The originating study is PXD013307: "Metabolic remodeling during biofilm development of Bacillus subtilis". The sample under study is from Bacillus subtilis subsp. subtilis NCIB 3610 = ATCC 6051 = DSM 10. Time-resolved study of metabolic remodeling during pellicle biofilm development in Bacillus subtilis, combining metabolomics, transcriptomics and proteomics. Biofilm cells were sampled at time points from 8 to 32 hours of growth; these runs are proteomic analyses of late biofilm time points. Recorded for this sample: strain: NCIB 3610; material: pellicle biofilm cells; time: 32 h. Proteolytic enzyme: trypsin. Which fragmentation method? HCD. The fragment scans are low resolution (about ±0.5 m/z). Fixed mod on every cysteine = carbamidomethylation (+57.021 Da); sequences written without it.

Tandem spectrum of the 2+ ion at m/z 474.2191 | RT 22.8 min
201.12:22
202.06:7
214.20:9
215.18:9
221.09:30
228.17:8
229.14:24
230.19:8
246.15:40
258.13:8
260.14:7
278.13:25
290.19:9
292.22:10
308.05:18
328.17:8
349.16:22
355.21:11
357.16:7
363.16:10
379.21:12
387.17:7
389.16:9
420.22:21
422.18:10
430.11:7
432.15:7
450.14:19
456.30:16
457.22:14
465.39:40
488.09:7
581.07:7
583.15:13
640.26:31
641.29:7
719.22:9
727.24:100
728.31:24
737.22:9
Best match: GYSGYAAMK 99%
Elemental formula: C42H62N10O13S
Theoretical neutral mass: 946.4219 Da
Intensity explained: 54%
Backbone bonds with an ion: 6 of 8
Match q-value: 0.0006
Source protein: Uncharacterized protein YjcM (yjcM, O31635)
Position in protein: 257-265
Protein's organism: Bacillus subtilis
Neutral mass: 946.424 Da
Explained peaks: y7 at 727.24, parent-H2O++ at 465.39, y6 at 640.26, b2 at 221.09, y2 at 278.13, y7 iso1 at 728.31, y3 at 349.16, y4 at 420.22, b3 at 308.05, y5 at 583.15, y5++ at 292.22, b6-H2O at 581.07, y2-H2O at 260.14, y6 iso1 at 641.29